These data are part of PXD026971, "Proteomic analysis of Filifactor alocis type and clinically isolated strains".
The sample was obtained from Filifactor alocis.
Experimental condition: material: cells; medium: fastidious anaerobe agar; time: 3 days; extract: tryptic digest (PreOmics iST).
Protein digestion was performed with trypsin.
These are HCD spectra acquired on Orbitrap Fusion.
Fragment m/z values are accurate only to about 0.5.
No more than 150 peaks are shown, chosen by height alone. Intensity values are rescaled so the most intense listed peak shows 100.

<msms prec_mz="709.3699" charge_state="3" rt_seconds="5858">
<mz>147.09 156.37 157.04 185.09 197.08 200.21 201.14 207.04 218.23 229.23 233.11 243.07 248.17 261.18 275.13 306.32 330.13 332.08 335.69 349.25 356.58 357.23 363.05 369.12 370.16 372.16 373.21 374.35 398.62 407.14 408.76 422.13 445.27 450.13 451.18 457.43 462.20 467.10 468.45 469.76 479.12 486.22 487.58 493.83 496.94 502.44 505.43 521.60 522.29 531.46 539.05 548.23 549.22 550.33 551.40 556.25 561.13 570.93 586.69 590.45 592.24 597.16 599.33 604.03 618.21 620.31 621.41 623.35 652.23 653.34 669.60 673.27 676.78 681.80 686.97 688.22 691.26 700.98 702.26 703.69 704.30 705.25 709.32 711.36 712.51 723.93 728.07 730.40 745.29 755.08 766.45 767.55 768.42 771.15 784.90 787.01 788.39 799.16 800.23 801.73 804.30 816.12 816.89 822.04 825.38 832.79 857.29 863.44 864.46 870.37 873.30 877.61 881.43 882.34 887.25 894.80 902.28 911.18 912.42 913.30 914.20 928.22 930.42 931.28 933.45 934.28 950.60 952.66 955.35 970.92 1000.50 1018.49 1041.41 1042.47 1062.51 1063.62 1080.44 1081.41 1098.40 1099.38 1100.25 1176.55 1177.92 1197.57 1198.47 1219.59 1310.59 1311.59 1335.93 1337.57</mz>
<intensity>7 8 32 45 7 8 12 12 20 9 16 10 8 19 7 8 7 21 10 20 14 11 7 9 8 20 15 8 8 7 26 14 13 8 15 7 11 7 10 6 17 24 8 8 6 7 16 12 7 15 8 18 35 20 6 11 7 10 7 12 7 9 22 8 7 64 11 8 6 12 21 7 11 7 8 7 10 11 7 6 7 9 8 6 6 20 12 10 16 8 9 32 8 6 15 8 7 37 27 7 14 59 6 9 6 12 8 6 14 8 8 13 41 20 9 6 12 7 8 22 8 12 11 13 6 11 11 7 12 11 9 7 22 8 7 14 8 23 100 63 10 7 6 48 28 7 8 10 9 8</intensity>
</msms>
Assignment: AIENQLFLVGC(cam)NFASLTTK (confident)
Modified residues: carbamidomethylation on C11
Backbone bonds with an ion: 14 of 18
Protein match: Hydrolase, carbon-nitrogen family (HMPREF0389_00106, D6GRA1)
Residues: 187-205
Ion assignments: y1 (147.09); y2 (248.17); y3 (349.25); y4 (462.20); y5 (549.22); y6 (620.31); y7 (767.55); y8 (881.43); y9 (1041.41); y9²⁺ (521.60); y10 (1098.40); y11 (1197.57); y11²⁺ (599.33); y12 (1310.59); b2 (185.09); b5 (556.25); b7 (816.12); b11²⁺ (623.35); b15²⁺ (832.79); y4-NH3 (445.27); y8-H2O (863.44); b8-NH3 (912.42); a2 (157.04); y6 iso1 (621.41); y7 iso1 (768.42); y8 iso1 (882.34); y9 iso1 (1042.47); y10 iso1 (1099.38); y11 iso1 (1198.47)